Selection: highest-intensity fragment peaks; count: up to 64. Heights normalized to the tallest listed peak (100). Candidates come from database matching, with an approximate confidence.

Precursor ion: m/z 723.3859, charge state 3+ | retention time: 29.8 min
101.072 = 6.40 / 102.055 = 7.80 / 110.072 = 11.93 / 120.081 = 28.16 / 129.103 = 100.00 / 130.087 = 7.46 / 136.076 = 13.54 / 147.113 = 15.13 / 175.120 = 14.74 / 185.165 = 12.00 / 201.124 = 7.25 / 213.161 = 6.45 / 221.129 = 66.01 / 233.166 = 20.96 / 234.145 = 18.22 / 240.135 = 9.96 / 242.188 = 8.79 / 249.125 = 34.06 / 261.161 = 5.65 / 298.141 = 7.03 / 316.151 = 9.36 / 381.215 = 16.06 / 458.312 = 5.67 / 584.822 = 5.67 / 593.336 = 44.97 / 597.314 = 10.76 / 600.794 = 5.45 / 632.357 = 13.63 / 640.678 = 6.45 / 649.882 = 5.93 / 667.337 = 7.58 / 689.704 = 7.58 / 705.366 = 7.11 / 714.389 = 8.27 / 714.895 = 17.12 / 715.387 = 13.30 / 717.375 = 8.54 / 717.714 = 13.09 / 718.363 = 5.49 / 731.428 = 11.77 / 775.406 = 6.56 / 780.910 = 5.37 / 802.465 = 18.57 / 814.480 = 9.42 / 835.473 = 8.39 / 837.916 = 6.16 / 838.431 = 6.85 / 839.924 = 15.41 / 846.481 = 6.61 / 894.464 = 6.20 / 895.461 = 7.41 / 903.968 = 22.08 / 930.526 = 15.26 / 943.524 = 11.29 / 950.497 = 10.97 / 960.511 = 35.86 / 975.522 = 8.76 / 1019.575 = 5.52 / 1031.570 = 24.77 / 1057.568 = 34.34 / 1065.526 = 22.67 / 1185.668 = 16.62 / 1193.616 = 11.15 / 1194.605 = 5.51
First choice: TFLKENLEKDDINNLFSK
Est. probability: 0.99
Modifications: none
Molecular formula: C97H154N24O32
Calculated monoisotopic mass: 2167.1161 Da
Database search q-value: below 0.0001
Source protein: GH3 auxin-responsive promoter (MMP0458, Q6M015)
Protein positions: 72-89
Stretches of unproven order: N6-L7, I12-N13
Assigned peaks:
101.072 = 6.40 = ? / 102.055 = 7.80 = immonium E / 110.072 = 11.93 = ? / 120.081 = 28.16 = immonium F / 129.103 = 100.00 = y1-18 / 130.087 = 7.46 = y1-17 / 136.076 = 13.54 = ? / 147.113 = 15.13 = y1 / 175.120 = 14.74 = ? / 185.165 = 12.00 = ? / 201.124 = 7.25 = ? / 213.161 = 6.45 = ? / 221.129 = 66.01 = a2 / 233.166 = 20.96 = internal-FL-28 / 234.145 = 18.22 = y2 / 240.135 = 9.96 = ? / 242.188 = 8.79 = internal-LK / 249.125 = 34.06 = b2 / 261.161 = 5.65 = internal-FL / 298.141 = 7.03 = ? / 316.151 = 9.36 = ? / 381.215 = 16.06 = y3 / 458.312 = 5.67 = ? / 584.822 = 5.67 = ? / 593.336 = 44.97 = ? / 597.314 = 10.76 = y10^2+ / 600.794 = 5.45 = ? / 632.357 = 13.63 = ? / 640.678 = 6.45 = y16^3+ / 649.882 = 5.93 = ? / 667.337 = 7.58 = b11^2+ / 689.704 = 7.58 = y17^3+ / 705.366 = 7.11 = y6-17 / 714.389 = 8.27 = ? / 714.895 = 17.12 = ? / 715.387 = 13.30 = b6-18 / 717.375 = 8.54 = precursor-18^3+ / 717.714 = 13.09 = precursor-17^3+ / 718.363 = 5.49 = ? / 731.428 = 11.77 = ? / 775.406 = 6.56 = y13^2+ / 780.910 = 5.37 = b13^2+ / 802.465 = 18.57 = ? / 814.480 = 9.42 = ? / 835.473 = 8.39 = y7 / 837.916 = 6.16 = b14^2+ / 838.431 = 6.85 = ? / 839.924 = 15.41 = y14^2+ / 846.481 = 6.61 = b7 / 894.464 = 6.20 = b15^2+ / 895.461 = 7.41 = y15-17^2+ / 903.968 = 22.08 = y15^2+ / 930.526 = 15.26 = ? / 943.524 = 11.29 = ? / 950.497 = 10.97 = y8 / 960.511 = 35.86 = y16^2+ / 975.522 = 8.76 = b8 / 1019.575 = 5.52 = ? / 1031.570 = 24.77 = ? / 1057.568 = 34.34 = ? / 1065.526 = 22.67 = y9 / 1185.668 = 16.62 = ? / 1193.616 = 11.15 = y10 / 1194.605 = 5.51 = ?

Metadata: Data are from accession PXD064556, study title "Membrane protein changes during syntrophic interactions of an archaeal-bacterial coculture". The study covers Nitratidesulfovibrio vulgaris str. Hildenborough and Methanococcus maripaludis S2. The sample: material: whole cells; medium: CCMA medium, anaerobic, 37 °C; time: stationary phase. Enzyme used for proteolysis: trypsin. Fragmentation was carried out by HCD, with Orbitrap Exploris 480 as the instrument.